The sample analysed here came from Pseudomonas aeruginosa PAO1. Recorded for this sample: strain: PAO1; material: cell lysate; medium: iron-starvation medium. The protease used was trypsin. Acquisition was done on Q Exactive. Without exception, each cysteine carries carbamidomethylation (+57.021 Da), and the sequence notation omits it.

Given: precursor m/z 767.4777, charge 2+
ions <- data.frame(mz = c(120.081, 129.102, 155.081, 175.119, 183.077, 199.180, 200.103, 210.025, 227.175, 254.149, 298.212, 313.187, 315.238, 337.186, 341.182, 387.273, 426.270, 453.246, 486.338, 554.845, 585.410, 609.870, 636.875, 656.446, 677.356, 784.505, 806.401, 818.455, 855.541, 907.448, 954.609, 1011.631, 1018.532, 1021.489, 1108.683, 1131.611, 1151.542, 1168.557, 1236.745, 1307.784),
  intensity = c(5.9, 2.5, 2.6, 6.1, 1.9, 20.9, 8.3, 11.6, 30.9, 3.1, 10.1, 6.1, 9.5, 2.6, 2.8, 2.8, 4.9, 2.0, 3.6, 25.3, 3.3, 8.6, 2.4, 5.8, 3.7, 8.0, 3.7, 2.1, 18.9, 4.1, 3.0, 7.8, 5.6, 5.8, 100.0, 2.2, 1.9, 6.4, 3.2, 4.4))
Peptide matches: {"LLAQPGVAQAVVVIR": "99%"}
Elemental formula: C70H124N20O18; Theoretical neutral mass: 1532.9402 Da; Mass error: +0.4 ppm; Precursor neutral mass: 1532.941 Da; Order taken from the database: V13-I14
Matched peaks: {"175.119": "y1 +R", "387.273": "y3 +VI", "486.338": "y4 +V", "585.410": "y5 +V", "656.446": "y6 +A", "784.505": "y7 +Q", "855.541": "y8 +A", "954.609": "y9 +V", "1011.631": "y10 +G", "1108.683": "y11 +P", "554.845": "y11^2", "1236.745": "y12 +Q", "1307.784": "y13 +A", "227.175": "b2 +LL", "298.212": "b3 +A", "426.270": "b4 +Q", "199.180": "a2", "155.081": "internal-PG", "200.103": "internal-AQ", "254.149": "internal-PGV", "313.187": "internal-LAQ", "453.246": "internal-PGVAQ"}